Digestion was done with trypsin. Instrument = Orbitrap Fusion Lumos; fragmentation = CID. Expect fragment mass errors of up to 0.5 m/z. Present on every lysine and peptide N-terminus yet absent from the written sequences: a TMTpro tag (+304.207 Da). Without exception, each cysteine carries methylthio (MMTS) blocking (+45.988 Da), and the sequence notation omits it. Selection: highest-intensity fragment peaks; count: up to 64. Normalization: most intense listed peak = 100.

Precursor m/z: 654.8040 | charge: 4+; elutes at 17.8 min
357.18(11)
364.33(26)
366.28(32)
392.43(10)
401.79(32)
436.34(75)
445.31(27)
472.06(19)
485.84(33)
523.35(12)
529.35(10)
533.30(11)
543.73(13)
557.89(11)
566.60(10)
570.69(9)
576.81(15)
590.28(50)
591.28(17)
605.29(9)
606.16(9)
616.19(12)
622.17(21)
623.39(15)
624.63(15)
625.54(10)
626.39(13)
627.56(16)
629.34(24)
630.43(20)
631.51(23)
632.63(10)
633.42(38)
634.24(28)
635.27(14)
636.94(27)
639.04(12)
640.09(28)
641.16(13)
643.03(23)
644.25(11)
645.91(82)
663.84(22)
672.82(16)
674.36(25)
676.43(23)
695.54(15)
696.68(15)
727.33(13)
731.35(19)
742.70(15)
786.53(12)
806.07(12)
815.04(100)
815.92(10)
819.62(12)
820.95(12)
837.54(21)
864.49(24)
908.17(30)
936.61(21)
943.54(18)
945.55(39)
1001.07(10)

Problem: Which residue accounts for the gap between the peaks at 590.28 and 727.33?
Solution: They sit 137.05 apart, and that matches histidine (H) (residue mass 137.06).

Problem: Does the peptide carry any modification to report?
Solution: No reportable modification.

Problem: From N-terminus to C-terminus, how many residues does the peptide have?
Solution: Number of residues: 23.

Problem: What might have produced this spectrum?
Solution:
- SHSDASVGSHSSTESEHGSSSPR | 99%

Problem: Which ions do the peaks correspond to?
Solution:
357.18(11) ?
364.33(26) a1 or y7++
366.28(32) b4++
392.43(10) ?
401.79(32) b5++
436.34(75) ?
445.31(27) b6++
472.06(19) ?
485.84(33) ?
523.35(12) b8++
529.35(10) b2
533.30(11) y5
543.73(13) ?
557.89(11) ?
566.60(10) ?
570.69(9) ?
576.81(15) ?
590.28(50) y6
591.28(17) y6 M+1
605.29(9) ?
606.16(9) ?
616.19(12) b3
622.17(21) ?
623.39(15) ?
624.63(15) ?
625.54(10) ?
626.39(13) ?
627.56(16) ?
629.34(24) ?
630.43(20) ?
631.51(23) ?
632.63(10) ?
633.42(38) ?
634.24(28) ?
635.27(14) ?
636.94(27) ?
639.04(12) ?
640.09(28) ?
641.16(13) ?
643.03(23) ?
644.25(11) ?
645.91(82) ?
663.84(22) ?
672.82(16) ?
674.36(25) y13++
676.43(23) ?
695.54(15) ?
696.68(15) ?
727.33(13) y7
731.35(19) b4
742.70(15) ?
786.53(12) y15++
806.07(12) ?
815.04(100) y16++
815.92(10) ?
819.62(12) ?
820.95(12) ?
837.54(21) b14++
864.49(24) y17++
908.17(30) y18++
936.61(21) ?
943.54(18) y9 or y19++
945.55(39) b16++
1001.07(10) y20++

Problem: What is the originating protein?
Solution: Dynamin-binding protein (DNMBP, Q6XZF7), residues 1351 to 1373.